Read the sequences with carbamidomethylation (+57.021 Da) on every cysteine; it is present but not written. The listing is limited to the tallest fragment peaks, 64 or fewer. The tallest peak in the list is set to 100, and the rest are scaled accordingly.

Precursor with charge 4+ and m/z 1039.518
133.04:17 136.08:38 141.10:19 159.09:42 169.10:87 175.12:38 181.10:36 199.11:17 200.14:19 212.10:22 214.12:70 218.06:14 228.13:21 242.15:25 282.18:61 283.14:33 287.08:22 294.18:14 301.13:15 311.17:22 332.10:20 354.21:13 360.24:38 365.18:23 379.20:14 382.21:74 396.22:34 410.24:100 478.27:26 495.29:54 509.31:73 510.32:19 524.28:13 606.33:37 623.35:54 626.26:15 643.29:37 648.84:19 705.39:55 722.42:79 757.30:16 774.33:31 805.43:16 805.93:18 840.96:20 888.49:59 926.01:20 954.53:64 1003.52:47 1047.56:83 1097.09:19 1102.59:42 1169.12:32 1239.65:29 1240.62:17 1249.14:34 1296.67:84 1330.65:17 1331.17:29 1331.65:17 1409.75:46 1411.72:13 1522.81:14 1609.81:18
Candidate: VNPAIQVPTLCGNMYCGSVWGGLASIIGHVDSAQLEGKR
Probability correct: 0.99
Other contenders: nothing close
Chemical formula: C180H288N52O55S3; Intensity explained: 89%; Taxon: Neurospora crassa; Order taken from the database: V1-N2, P8-Y15, G17-S18, G22-L23, S25-I26, S32-E36, G37-K38
Assigned peaks: internal-PAIQ at 410.24; internal-PA at 169.10; y12 at 1296.67; y20^2 at 1047.56; b7 at 722.42; b4 at 382.21; internal-PAIQV at 509.31; b2 at 214.12; y19^2 at 954.53; internal-PAI at 282.18; y8 at 888.49; y13^2 at 705.39; b6 at 623.35; b5 at 495.29; y9 at 1003.52; y13 at 1409.75; imm W at 159.09; y10 at 1102.59; imm Y at 136.08; y1 at 175.12; y3 at 360.24; b6-17 at 606.33; internal-PTLCGN at 643.29; internal-PT-18 at 181.10; y24^2 at 1249.14; internal-NPAI at 396.22; internal-NPA at 283.14; y23^2 at 1169.12; y11 at 1239.65; b5-17 at 478.27; internal-IQ at 242.15; b4-17 at 365.18; internal-NP at 212.10; b3 at 311.17; internal-QV at 228.13; y16^2 at 840.96; y18^2 at 926.01; internal-CGN at 332.10; y12^2 at 648.84; y21^2 at 1097.09; internal-PA-28 at 141.10; internal-QV-28 at 200.14; y15^2 iso1 at 805.93; internal-PT at 199.11; imm C(cam) at 133.04; y24-17^2 at 1240.62; y15^2 at 805.43; internal-WGG at 301.13; internal-CG at 218.06; a4 at 354.21

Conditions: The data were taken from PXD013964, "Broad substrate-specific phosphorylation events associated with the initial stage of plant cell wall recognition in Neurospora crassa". Sample organism: Neurospora crassa. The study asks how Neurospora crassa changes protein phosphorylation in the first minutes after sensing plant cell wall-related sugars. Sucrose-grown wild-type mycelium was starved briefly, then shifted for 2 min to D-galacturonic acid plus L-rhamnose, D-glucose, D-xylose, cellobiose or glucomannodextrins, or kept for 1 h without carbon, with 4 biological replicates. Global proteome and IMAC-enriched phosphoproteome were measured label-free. The sample: strain: FGSC 2489; genotype: wild type; medium: Vogel's salts, pre-grown on 2% sucrose; treatment: cellobiose; dose: 0.5%; time: 2 minute. Digest: trypsin. MS instrument: Q Exactive.